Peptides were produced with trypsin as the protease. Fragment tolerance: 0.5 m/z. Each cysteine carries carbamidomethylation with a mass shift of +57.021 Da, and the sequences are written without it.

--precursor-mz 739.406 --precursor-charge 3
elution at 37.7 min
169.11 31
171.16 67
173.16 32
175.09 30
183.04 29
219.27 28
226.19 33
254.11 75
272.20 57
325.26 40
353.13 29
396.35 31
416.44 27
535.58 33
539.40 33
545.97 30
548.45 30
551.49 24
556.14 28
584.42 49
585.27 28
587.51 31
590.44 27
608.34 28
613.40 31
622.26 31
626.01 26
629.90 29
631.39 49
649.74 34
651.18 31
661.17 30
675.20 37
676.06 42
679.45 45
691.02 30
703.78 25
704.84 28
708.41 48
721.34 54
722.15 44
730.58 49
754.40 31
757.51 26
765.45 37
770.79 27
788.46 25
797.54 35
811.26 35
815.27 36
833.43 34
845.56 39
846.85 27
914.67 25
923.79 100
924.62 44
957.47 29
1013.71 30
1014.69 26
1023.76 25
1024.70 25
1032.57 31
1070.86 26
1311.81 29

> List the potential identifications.
#1 VATVPQHATSGPGPADVSKVVAK [99%]

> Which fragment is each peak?
b2 171.16
b3 272.20
y4 416.44
y12++ 584.42
y6 631.39
b14++ 651.18
b22+++ 691.02
y7 730.58
y17++ 811.26
y8 845.56
y19-H2O++ 914.67
y19++ 923.79
y10 1013.71
y21++ 1023.76
y14 1311.81